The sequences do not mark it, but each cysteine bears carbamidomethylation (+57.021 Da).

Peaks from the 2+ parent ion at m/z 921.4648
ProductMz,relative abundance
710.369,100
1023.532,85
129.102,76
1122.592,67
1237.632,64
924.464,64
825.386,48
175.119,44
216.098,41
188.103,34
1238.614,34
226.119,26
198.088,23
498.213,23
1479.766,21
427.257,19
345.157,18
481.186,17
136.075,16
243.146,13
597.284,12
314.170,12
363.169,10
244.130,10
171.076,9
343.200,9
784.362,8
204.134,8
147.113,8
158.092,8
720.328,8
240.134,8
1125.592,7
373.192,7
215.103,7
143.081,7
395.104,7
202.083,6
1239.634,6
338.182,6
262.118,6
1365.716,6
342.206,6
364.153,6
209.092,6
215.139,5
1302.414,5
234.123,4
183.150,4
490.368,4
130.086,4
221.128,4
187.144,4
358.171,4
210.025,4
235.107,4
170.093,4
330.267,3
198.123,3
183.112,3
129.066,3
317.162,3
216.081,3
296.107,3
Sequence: NTFNKDVVVDLVCYR
Confidence in the match: confident
Modifications: only the fixed ones
Theoretical neutral mass: 1840.9142 Da
Mass error: +0.5 ppm
Intensity explained: 73%
Bonds covered: 13 of 14
From protein: 2-oxoglutarate dehydrogenase-like, mitochondrial (Ogdhl, E9Q7L0)
Protein positions: 501-515
Taxon: Mus musculus
Residues the ladder does not order: N1-T2
Interpreted peaks: {"imm Y": 136.08, "y1-NH3": 158.09, "y1": 175.12, "a2": 188.10, "b2-H2O": 198.09, "internal DV": 215.10, "b2": 216.10, "internal FN-CO": 234.12, "internal NK": 243.15, "internal KD": 244.13, "internal FN": 262.12, "internal DVV": 314.17, "y2": 338.18, "internal KDV": 343.20, "b3-H2O": 345.16, "internal NKD": 358.17, "b3": 363.17, "internal LVC": 373.19, "internal VVDL": 427.26, "y3-NH3": 481.19, "y3": 498.21, "y4": 597.28, "y5": 710.37, "b6": 720.33, "y6": 825.39, "y7": 924.46, "y8": 1023.53, "y9": 1122.59, "y10": 1237.63, "y11": 1365.72, "y12": 1479.77}

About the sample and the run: The sample under study is from Mus musculus. Experimental condition: material: heart mitochondria; extract: digitonin, BN-PAGE gel slices. Protease for the digest: trypsin. Spectrometer: Q Exactive. Multiply charged fragments may be listed at their singly charged m/z, since the data were charge-deconvoluted.